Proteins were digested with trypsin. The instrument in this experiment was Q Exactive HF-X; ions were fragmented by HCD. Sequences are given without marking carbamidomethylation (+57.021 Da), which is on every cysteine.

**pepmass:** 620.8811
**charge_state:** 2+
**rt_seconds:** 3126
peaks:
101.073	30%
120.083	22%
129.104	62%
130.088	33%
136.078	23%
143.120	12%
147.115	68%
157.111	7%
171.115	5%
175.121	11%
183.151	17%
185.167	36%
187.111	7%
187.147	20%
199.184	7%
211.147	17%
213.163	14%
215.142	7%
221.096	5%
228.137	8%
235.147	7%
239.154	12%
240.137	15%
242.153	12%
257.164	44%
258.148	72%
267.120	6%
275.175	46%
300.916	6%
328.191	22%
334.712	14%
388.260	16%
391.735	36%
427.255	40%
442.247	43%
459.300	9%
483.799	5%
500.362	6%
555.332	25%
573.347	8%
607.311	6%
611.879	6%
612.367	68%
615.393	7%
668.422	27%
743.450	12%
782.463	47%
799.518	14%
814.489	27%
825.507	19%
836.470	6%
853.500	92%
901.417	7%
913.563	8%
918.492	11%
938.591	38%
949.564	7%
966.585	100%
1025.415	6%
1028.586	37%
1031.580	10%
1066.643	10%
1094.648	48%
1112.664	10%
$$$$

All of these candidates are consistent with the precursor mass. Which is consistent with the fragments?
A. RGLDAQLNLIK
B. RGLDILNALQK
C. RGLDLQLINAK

Option B.

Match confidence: 99%
Peak annotations: Q immonium 101.073; y1-H2O 129.104; y1-NH3 130.088; GL-CO internal 143.120; y1 147.115; GL internal 171.115; LN internal 228.137; LQ internal 242.153; y2-H2O 257.164; y2-NH3 258.148; y2 275.175; b6 2+ 334.712; y3 388.260; b7 2+ 391.735; b8 2+ 427.255; b4 442.247; y4 459.300; b9 2+ 483.799; b5 555.332; y5 573.347; precursor-H2O 2+ 611.879; precursor-NH3 2+ 612.367; b6 668.422; b7 782.463; y7 799.518; a8 825.507; b8-NH3 836.470; b8 853.500; a9 938.591; b9-NH3 949.564; b9 966.585; y10-H2O 1066.643; b10 1094.648
Another precursor seems to contribute: LVDVAQDVIIR [z=2] - y1 175.121; b2 213.163; b3 328.191; y4 500.362; y5 615.393; y6 743.450; y7 814.489; y8 913.563; y9 1028.586